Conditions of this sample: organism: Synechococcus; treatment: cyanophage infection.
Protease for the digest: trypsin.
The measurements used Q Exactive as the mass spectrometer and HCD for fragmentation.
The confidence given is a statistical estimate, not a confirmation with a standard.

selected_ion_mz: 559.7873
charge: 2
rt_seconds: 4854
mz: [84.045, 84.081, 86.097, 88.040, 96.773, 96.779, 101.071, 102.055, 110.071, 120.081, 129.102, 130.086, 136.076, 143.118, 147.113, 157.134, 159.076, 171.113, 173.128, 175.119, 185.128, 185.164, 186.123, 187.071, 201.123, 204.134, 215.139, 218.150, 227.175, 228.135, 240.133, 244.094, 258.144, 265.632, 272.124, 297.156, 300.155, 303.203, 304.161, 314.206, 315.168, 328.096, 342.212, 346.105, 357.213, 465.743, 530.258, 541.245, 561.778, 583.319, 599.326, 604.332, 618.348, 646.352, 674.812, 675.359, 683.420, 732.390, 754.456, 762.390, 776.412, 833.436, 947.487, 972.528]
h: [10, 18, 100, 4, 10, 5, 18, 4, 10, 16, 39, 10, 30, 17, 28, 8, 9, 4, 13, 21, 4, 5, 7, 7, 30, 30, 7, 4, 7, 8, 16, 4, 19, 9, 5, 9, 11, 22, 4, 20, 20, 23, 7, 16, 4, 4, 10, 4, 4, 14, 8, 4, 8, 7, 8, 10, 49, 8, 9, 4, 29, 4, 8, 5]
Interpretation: AN(+0.98)GVTALEGTGK
ID confidence: 98%
Formula: C46H79N13O19
Theoretical neutral mass: 1117.5615 Da
Error: -1.3 ppm
Explained intensity: 41%
Bonds covered: 7 of 11
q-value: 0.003
Observed mass: 1117.560 Da
Residues whose order the peaks leave open: A1-N2, L7-T10
What each peak is:
84.05,E-H2O immonium
84.08,K-NH3 immonium
86.10,L/I immonium
102.06,E immonium
129.10,y(1)-H2O+
130.09,y(1)-NH3+
147.11,y(1)+
159.08,a(2)+
186.12,y(2)-H2O+
187.07,b(2)+
204.13,y(2)+
240.13,GVT-H2O internal
244.09,b(3)+
258.14,GVT internal
272.12,N(+0.98)GV internal
300.16,LEG internal
604.33,y(6)+
675.36,y(7)+
776.41,y(8)+